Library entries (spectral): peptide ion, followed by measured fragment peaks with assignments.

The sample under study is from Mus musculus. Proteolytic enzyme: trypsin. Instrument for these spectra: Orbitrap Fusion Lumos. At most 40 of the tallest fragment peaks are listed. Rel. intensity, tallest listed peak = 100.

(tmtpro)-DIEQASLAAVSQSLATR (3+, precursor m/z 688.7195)
101.071/28.2 immonium Q,102.055/23.5 immonium E,110.072/7.9,120.081/16.5,136.077/6.1
175.119/21.9 y1,201.124/8.3 internal SL,216.098/8.5 internal SQ,230.171/7.5,240.099/8.0 internal EQ-H2O
258.110/6.2 internal EQ,269.125/12.7,276.168/8.0 y2,305.216/7.4 intact tag,331.690/34.7
340.205/6.8,347.205/8.9 y3,395.718/30.2,420.244/33.8 b1,431.238/26.1
451.322/12.7,460.291/8.2 y4,465.748/28.6,474.754/11.3,522.290/10.5
533.328/74.9 b2,547.322/15.9 y5,634.382/6.7 a3,661.375/8.0,662.370/100.0 b3
675.382/21.8 y6,762.414/75.5 y7,790.429/40.4 b4,861.478/65.5,930.491/64.2 b6-H2O
932.519/54.4 y9,948.501/27.3 b6,1003.557/49.9 y10,1116.630/10.2,1203.672/12.7
Estimated probability: 0.99